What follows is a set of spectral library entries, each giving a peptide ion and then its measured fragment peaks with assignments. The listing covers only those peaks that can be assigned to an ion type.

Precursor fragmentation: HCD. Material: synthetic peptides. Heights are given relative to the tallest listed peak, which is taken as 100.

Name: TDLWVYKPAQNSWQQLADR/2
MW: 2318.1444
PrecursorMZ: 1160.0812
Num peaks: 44
159.092 3 W immonium
175.119 17 y1
292.166 5 internal-YK
300.170 3 internal-LW
330.165 10 b3
361.184 4 y3
391.235 3 internal-VYK
399.239 2 internal-LWV
415.195 2 internal-DLW
474.267 2 y4
488.250 5 a4
498.234 2 b4-H2O
514.264 2 internal-DLWV
516.245 24 b4
587.318 9 a5
597.303 4 b5-H2O
602.323 2 y5
615.313 35 b5
707.347 4 y12²⁺
730.383 3 y6
750.381 3 a6
760.365 3 b6-H2O
771.393 11 y13²⁺
771.895 11 y13²⁺ 13C
778.376 20 b6
852.924 12 y14²⁺
902.463 7 y15²⁺
902.961 9 y15²⁺ 13C
906.469 8 b7
995.503 7 y16²⁺
1052.042 32 y17²⁺
1052.542 50 y17²⁺ 13C
1074.554 2 b9
1117.538 4 y9
1151.074 6 prec-H2O²⁺
1151.573 22 prec-NH3²⁺
1202.617 2 b10
1203.622 3 b10 13C
1245.603 2 y10
1396.656 3 y12-NH3
1413.686 100 y12
1541.783 13 y13
1704.842 16 y14
1803.908 3 y15
Confidence: 0.99

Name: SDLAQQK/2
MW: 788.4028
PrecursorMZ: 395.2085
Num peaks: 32
129.102 26 y1-H2O
130.086 14 y1-NH3
147.113 32 y1
157.134 7 internal-LA-CO
175.071 58 a2
185.128 8 internal-LA
200.103 20 internal-AQ
201.124 17 internal-DL-CO
203.066 54 b2
229.118 7 internal-DL
257.125 15 internal-QQ
257.161 30 y2-H2O
258.144 46 y2-NH3
275.171 40 y2
288.156 3 a3
294.180 11 y5²⁺
298.140 6 b3-H2O
300.156 4 internal-DLA
313.187 13 internal-LAQ
316.150 13 b3
328.161 12 internal-AQQ
369.176 11 b4-H2O
385.219 35 y3-H2O
386.203 47 prec-H2O²⁺
403.230 16 y3
441.245 5 internal-LAQQ
457.240 13 y4-NH3
474.267 100 y4
570.326 7 y5-NH3
587.351 59 y5
684.369 3 y6-H2O
702.378 13 y6
Confidence: 0.99

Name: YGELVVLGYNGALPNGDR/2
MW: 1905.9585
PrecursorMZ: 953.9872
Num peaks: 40
175.119 4 y1
221.092 4 b2
243.134 2 internal-EL
300.155 8 internal-GEL
312.228 3 internal-LVV
347.167 3 y3
350.134 19 b3
399.224 8 internal-GELV
435.223 5 a4
463.219 24 b4
534.292 15 a5
544.276 5 b5-H2O
558.263 73 y5
562.287 35 b5
633.361 8 a6
643.341 3 b6-H2O
661.356 29 b6
671.347 16 y6
742.385 4 y7
746.445 6 a7
756.431 2 b7-H2O
774.439 20 b7
799.406 15 y8
831.460 7 b8
913.448 23 y9
944.981 3 prec-H2O²⁺
945.481 8 prec-NH3²⁺
994.523 5 b9
1076.512 21 y10
1108.567 3 b10
1116.508 3 y11-NH3
1133.533 100 y11
1229.592 3 y12-NH3
1236.628 5 b12
1246.617 60 y12
1328.661 2 y13-NH3
1332.686 3 b13-NH3
1345.686 48 y13
1349.711 8 b13
1444.753 12 y14
Confidence: 0.99

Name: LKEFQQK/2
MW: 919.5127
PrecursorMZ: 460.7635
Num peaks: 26
101.071 3 Q immonium
120.080 1 F immonium
129.102 100 y1-H2O
130.085 5 y1-NH3
147.113 9 y1
225.158 3 b2-NH3
242.187 9 b2
257.122 3 internal-QQ
257.160 4 y2-H2O
258.144 8 y2-NH3
275.171 7 y2
371.230 4 b3
385.219 6 y3-H2O
386.203 6 y3-NH3
387.165 6 internal-EFQ-H2O
395.709 11 y6-NH3²⁺
403.229 3 y3
404.223 29 y6²⁺
405.180 3 internal-EFQ
451.755 2 prec-H2O²⁺
550.299 18 y4
661.332 11 y5-H2O
662.321 6 y5-NH3
679.340 61 y5
790.421 2 y6-NH3
807.436 15 y6
Confidence: 0.99